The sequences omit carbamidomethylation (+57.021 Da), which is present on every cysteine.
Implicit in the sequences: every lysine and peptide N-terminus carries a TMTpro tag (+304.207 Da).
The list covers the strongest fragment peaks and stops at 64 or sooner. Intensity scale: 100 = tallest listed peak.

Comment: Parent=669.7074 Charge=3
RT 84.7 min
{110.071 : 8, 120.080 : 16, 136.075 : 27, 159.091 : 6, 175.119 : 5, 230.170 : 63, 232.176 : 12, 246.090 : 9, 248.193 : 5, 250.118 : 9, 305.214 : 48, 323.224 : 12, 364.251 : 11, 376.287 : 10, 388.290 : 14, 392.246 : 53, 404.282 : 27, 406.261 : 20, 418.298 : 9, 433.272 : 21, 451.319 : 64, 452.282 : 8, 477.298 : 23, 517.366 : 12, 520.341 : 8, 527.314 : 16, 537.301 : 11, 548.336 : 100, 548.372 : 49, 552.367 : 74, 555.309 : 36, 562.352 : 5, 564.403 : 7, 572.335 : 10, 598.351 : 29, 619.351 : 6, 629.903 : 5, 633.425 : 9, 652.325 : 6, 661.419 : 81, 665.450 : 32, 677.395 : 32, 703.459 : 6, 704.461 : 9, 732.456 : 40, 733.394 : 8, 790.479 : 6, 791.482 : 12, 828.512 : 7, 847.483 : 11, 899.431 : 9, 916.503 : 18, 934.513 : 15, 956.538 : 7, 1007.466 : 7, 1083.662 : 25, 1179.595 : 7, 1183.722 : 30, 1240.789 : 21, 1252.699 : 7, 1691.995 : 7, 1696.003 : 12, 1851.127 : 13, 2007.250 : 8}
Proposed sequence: TAAIAN(deam)SMNYLTK (confidence 0.99)
Modified residues: deamidation on N6
Calculated monoisotopic mass: 2006.1004 Da
Precursor mass error: +0.0 ppm
Intensity explained: 47%
From protein: UDP-glucose:glycoprotein glucosyltransferase 1 (Uggt1, Q6P5E4)
Protein's organism: Mus musculus
Neutral mass: 2006.100 Da
Annotated peaks:
{110.071 : 8 [?], 120.080 : 16 [?], 136.075 : 27 [Y immonium], 159.091 : 6 [?], 175.119 : 5 [?], 230.170 : 63 [?], 232.176 : 12 [?], 246.090 : 9 [int MN], 248.193 : 5 [?], 250.118 : 9 [?], 305.214 : 48 [whole tag], 323.224 : 12 [?], 364.251 : 11 [?], 376.287 : 10 [?], 388.290 : 14 [?], 392.246 : 53 [?], 404.282 : 27 [?], 406.261 : 20 [b1], 418.298 : 9 [?], 433.272 : 21 [?], 451.319 : 64 [y1], 452.282 : 8 [?], 477.298 : 23 [b2], 517.366 : 12 [?], 520.341 : 8 [a3], 527.314 : 16 [?], 537.301 : 11 [y6^2+], 548.336 : 100 [b3], 548.372 : 49 [?], 552.367 : 74 [y2], 555.309 : 36 [?], 562.352 : 5 [?], 564.403 : 7 [?], 572.335 : 10 [?], 598.351 : 29 [?], 619.351 : 6 [?], 629.903 : 5 [?], 633.425 : 9 [a4], 652.325 : 6 [?], 661.419 : 81 [b4], 665.450 : 32 [y3], 677.395 : 32 [?], 703.459 : 6 [?], 704.461 : 9 [a5], 732.456 : 40 [b5], 733.394 : 8 [?], 790.479 : 6 [?], 791.482 : 12 [?], 828.512 : 7 [y4], 847.483 : 11 [b6], 899.431 : 9 [?], 916.503 : 18 [b7-H2O], 934.513 : 15 [b7], 956.538 : 7 [?], 1007.466 : 7 [?], 1083.662 : 25 [?], 1179.595 : 7 [b9], 1183.722 : 30 [?], 1240.789 : 21 [?], 1252.699 : 7 [?], 1691.995 : 7 [?], 1696.003 : 12 [?], 1851.127 : 13 [?], 2007.250 : 8 [?]}

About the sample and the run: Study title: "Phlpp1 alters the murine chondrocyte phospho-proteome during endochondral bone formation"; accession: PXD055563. Material from Mus musculus was analysed. Sample details: material: chondrocytes; extract: total protein (unenriched); fraction: 09. The digesting enzyme was trypsin. Source instrument: Orbitrap Fusion Lumos.